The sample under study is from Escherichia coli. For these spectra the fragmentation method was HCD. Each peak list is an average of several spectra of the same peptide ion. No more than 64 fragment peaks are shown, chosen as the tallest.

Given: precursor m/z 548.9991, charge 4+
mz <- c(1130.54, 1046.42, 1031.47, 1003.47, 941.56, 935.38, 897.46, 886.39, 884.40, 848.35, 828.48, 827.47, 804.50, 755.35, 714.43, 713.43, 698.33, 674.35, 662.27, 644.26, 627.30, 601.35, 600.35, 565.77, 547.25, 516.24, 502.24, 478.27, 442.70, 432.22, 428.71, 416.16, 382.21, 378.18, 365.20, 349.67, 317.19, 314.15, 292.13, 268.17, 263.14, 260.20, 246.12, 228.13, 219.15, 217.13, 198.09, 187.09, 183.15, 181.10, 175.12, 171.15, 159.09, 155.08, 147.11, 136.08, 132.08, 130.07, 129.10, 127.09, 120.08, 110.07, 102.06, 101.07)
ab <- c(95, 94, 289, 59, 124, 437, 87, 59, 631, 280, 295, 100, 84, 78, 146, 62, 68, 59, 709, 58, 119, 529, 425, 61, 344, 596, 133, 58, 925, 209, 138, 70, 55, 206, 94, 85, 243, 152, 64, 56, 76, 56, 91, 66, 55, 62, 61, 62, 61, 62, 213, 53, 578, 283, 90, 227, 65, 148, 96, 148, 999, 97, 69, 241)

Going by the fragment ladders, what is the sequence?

A neutral mass of 2191.967 Da follows from the precursor at m/z 548.9991 with charge 4+.

y series, C-terminal end first, starting from the mass of water plus a proton (19.018):
y1 175.12: +156.10 = R
y3 317.19: +142.07 = maybe A + A
y4 432.22: +115.03 = D
y5 547.25: +115.03 = D
y6 662.27: +115.02 = D
y7 848.35: +186.08 = W
y8 935.38: +87.03 = S
MH+ minus the last y ion: 1257.59 = residues not identified by this step

Beginning at a proton (1.007), read the b ions from the N-terminus:
b ion 627.30: +626.29 = residues not identified by this step
b ion 698.33: +71.03 = A
b ion 755.35: +57.02 = G
b ion 884.40: +129.05 = E
b ion 1031.47: +147.07 = F
b ion 1130.54: +99.07 = V

b 1130.54 plus y 935.38 differs from the neutral mass plus two protons by 128.06 = Q

Partial sequence: (626.29 Da)AGEFVQSWDDD(142.07 Da)R.

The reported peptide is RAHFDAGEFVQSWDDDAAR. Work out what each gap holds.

Gap 626.29 -> RAHFD (626.292)
Gap 142.07 -> AA (142.074)
Its calculated mass is 2191.967 Da, and the precursor gives 2191.967.

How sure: 0.99
Peaks accounted for: immonium F = 120.08, b8++ = 442.70, y6 = 662.27, b8 = 884.40, b9++ = 516.24, immonium W = 159.09, y8 = 935.38, y5 = 547.25, b9 = 1031.47, y7 = 848.35, y3 = 317.19, immonium Q = 101.07, y1 = 175.12, y4 = 432.22, b7++ = 378.18, b5++ = 314.15, b5 = 627.30, immonium H = 110.07, b10 = 1130.54, y9-NH3 = 1046.42, b6++ = 349.67, b7 = 755.35, y7-NH3++ = 416.16, immonium E = 102.06, b6 = 698.33, internal VQ = 228.13, b10++ = 565.77, a9 = 1003.47, y6-H2O = 644.26